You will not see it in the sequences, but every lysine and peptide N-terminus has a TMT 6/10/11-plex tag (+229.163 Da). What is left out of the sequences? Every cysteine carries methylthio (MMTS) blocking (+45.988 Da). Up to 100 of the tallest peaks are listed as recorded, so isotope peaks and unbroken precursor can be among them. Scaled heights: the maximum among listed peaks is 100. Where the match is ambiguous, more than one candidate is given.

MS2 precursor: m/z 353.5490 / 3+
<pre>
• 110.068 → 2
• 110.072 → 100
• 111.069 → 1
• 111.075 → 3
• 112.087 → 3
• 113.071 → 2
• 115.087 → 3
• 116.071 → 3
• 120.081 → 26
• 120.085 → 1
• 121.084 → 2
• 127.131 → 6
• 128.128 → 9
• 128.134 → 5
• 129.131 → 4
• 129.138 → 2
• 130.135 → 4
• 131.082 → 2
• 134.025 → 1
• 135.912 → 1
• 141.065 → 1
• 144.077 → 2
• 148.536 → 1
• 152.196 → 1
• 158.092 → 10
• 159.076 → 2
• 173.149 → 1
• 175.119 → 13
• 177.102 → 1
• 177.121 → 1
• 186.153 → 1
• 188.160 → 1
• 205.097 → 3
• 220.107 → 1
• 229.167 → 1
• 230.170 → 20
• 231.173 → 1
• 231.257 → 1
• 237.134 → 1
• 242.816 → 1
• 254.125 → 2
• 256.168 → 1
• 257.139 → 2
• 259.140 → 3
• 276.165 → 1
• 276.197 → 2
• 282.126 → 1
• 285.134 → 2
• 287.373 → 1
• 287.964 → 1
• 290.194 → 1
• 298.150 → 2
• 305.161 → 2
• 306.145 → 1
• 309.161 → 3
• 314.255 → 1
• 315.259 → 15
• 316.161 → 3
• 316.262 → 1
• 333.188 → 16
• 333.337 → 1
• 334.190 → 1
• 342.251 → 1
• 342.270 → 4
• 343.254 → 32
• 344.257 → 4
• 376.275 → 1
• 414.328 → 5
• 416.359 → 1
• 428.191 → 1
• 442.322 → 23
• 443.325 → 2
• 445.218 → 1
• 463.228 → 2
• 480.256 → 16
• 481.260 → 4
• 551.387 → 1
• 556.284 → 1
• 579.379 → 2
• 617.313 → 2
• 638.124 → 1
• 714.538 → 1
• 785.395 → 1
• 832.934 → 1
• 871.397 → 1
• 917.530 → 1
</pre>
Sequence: IVHFGTR, probability 99%
Calculated monoisotopic mass: 1057.6236 Da | Precursor error: +1.5 ppm | Matched intensity: 87% | From protein: Complement C5 (C5, G1SPF9) | Position in protein: 509-515 | Organism: Oryctolagus cuniculus | Order not shown by the fragments: none
Ions assigned: {"110.072": "immonium H", "111.075": "immonium H 13C", "112.087": "immonium R-NH3", "120.081": "immonium F", "121.084": "immonium F 13C", "127.131": "tag reporter", "128.128": "tag reporter", "128.134": "tag reporter", "129.131": "tag reporter", "129.138": "tag reporter", "130.135": "tag reporter", "131.082": "int(GT-CO)", "141.065": "int(GT-H2O)", "158.092": "y1-NH3", "159.076": "int(GT)", "175.119": "y1", "177.102": "int(FG-CO)", "205.097": "int(FG)", "230.170": "cleaved tag", "231.173": "cleaved tag 13C", "237.134": "int(VH)", "257.139": "int(HF-CO)", "259.140": "y2-NH3", "276.165": "y2", "285.134": "int(HF)", "290.194": "b3(2+)", "306.145": "int(FGT)", "309.161": "y5(2+)", "315.259": "a1", "316.161": "y3-NH3", "316.262": "a1 13C", "333.188": "y3", "334.190": "y3 13C", "343.254": "b1", "344.257": "b1 13C", "414.328": "a2", "442.322": "b2", "443.325": "b2 13C", "463.228": "y4-NH3", "480.256": "y4", "481.260": "y4 13C", "551.387": "a3", "579.379": "b3", "617.313": "y5"}

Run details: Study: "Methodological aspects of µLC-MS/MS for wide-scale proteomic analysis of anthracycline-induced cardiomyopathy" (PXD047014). organism=Oryctolagus cuniculus. LV myocardium lysed in SDC/urea, TCEP/MMTS, acetone precipitation, Lys-C/trypsin digestion, TMT 10-plex labelling and pooling, high-pH reversed-phase fractionation, microflow (HALO C18, 1 mm) or nanoflow LC on Q Exactive Plus, positive mode MS2. Experimental condition: strain: New Zealand White; material: left ventricular myocardium; tmt channels: daunorubicin-treated and saline control, 3 animals each. Digestion of the proteins employed trypsin. Fragmentation was carried out by HCD.